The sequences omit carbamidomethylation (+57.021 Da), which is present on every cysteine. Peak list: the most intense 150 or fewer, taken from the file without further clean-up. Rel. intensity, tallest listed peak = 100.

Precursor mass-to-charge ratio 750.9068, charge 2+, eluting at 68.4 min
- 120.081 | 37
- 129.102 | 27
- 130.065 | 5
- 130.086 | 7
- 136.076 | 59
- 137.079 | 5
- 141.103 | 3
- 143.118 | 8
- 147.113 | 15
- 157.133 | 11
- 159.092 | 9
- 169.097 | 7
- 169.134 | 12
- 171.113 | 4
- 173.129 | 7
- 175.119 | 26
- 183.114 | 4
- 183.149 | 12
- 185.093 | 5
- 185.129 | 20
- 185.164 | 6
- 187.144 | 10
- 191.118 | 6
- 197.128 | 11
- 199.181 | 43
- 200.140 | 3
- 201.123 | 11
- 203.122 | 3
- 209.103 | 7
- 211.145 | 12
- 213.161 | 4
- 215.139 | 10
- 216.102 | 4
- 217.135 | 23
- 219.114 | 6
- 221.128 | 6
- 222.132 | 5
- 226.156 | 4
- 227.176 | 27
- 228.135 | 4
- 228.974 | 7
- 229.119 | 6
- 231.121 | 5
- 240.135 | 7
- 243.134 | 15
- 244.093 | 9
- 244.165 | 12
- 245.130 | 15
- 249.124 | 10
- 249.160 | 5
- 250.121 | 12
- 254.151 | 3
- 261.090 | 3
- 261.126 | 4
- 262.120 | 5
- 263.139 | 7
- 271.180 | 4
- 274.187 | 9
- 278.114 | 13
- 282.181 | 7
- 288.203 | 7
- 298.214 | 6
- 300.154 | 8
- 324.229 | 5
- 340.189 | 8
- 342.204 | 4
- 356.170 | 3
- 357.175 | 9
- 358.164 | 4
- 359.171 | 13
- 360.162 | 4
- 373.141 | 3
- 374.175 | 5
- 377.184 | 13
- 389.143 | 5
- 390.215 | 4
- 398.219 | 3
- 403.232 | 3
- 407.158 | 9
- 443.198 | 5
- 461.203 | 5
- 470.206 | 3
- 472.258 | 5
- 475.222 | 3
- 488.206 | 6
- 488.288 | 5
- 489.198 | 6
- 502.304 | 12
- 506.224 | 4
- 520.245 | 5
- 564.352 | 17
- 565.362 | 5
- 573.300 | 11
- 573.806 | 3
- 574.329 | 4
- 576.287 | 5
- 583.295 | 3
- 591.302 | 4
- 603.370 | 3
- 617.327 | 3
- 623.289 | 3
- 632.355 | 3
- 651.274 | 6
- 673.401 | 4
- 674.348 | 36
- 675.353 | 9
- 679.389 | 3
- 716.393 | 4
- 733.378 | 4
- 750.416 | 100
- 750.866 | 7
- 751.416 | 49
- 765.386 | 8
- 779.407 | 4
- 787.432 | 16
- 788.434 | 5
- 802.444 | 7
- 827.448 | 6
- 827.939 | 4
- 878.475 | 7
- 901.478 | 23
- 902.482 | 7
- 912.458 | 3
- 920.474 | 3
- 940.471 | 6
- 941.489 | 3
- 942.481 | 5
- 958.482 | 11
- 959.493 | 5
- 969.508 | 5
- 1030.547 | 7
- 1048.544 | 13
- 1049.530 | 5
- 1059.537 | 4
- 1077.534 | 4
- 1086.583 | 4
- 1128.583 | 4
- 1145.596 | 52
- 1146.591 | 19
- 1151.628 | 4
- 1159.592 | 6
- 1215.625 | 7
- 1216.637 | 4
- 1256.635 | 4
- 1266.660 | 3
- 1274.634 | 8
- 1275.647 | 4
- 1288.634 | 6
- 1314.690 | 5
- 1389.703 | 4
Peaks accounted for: y1 +R at 175.119 | y2 +V at 274.187 | y3 +E at 403.232 | y4 +V at 502.304 | y5 +D at 617.327 | y6 +G at 674.348 | y7 +I at 787.432 | y8 +N at 901.478 | y9 +F at 1048.544 | y10 +P at 1145.596 | y10^2+ at 573.300 | y11 +E at 1274.634 | b2 +LL at 227.176 | y11-18 at 1256.635 | a2 at 199.181 | internal-LEP at 340.189 | internal-PFN at 359.171 | internal-EPF at 374.175 | internal-PFNI at 472.258 | immonium F at 120.081 | y10^2+ isotope at 573.806 | y6 isotope at 675.353 | y7 isotope at 788.434 | y8 isotope at 902.482 | y10 isotope at 1146.591 | y11 isotope at 1275.647
Hits:
* LLEPFNIGDVEVR	99%
Formula: C68H109N17O21; Calculated monoisotopic mass: 1499.7984 Da; Bond coverage: 11 of 12; Observed mass: 1499.799 Da

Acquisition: Conditions of this sample: organism: Metallosphaera javensis; material: whole cells; treatment: none (host monoculture). Protease: trypsin. MS instrument: Orbitrap Exploris 480 | fragmentation: HCD.